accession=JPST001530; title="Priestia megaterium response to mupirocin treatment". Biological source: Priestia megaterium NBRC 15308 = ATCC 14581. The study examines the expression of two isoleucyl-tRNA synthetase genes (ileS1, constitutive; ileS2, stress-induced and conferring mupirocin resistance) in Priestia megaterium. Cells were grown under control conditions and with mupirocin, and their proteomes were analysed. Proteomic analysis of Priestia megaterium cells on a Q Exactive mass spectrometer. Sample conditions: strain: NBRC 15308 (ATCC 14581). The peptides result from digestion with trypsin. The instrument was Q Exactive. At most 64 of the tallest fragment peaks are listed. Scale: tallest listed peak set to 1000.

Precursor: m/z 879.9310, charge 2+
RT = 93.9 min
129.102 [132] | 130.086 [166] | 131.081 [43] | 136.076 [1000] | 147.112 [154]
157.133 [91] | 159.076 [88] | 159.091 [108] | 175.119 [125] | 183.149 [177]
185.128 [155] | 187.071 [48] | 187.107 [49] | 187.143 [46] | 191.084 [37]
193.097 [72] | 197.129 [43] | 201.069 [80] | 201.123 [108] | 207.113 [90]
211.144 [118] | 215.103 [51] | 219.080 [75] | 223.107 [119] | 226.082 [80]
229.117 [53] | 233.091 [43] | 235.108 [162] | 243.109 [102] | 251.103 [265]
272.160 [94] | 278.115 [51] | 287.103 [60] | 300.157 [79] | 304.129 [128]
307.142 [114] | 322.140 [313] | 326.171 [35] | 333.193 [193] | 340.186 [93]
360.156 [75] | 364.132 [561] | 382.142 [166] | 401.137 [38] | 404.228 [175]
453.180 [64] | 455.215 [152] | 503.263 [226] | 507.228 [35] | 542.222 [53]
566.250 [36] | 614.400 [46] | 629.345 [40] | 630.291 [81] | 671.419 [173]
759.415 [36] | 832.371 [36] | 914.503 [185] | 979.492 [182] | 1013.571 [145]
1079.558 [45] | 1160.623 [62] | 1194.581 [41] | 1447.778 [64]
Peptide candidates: {"MSYALDVGYNQLAWK": 0.99}
Mass error: +1.6 ppm; Matched intensity: 47%; Backbone bonds with an ion: 8 of 14; Protein's organism: Priestia megaterium; Neutral mass: 1757.847 Da; Order not shown by the fragments: M1-S2, L5-V7, G8-Y9, N10-L12
Interpreted peaks: y1-H2O = 129.102; y1-NH3 = 130.086; imm Y = 136.076; y1 = 147.112; imm W = 159.091; a2 = 191.084; b2-H2O = 201.069; b2 = 219.080; int(ALD) = 300.157; int(SYA-H2O) = 304.129; int(SYA) = 322.140; y2 = 333.193; b3-H2O = 364.132; b3 = 382.142; y3 = 404.228; b4 = 453.180; y6 = 759.415; y8 = 979.492